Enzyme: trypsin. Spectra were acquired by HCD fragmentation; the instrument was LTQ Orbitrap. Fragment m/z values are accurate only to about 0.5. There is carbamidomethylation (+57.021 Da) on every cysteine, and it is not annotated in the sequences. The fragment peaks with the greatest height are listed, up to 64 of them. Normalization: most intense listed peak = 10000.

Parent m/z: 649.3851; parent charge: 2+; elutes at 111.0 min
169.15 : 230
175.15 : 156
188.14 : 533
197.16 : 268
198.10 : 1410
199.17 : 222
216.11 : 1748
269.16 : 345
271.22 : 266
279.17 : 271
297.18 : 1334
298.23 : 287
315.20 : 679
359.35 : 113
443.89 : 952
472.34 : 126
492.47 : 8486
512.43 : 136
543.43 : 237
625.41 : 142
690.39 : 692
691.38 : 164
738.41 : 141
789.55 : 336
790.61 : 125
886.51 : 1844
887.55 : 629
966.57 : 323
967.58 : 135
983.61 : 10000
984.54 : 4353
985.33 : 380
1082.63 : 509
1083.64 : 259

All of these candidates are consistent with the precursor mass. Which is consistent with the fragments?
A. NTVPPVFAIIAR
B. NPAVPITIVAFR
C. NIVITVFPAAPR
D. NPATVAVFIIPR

A

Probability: 0.99
Peaks accounted for: y1 (175.15), a2 (188.14), b2-H2O (198.10), b2 (216.11), b3-H2O (297.18), b3 (315.20), y8(2+) (443.89), y4 (472.34), y9(2+) (492.47), y5 (543.43), y6 (690.39), y6+i (691.38), b7-NH3 (738.41), y7 (789.55), y7+i (790.61), y8 (886.51), y8+i (887.55), y9-NH3 (966.57), y9-NH3+i (967.58), y9 (983.61), y9+i (984.54), y10 (1082.63), y10+i (1083.64)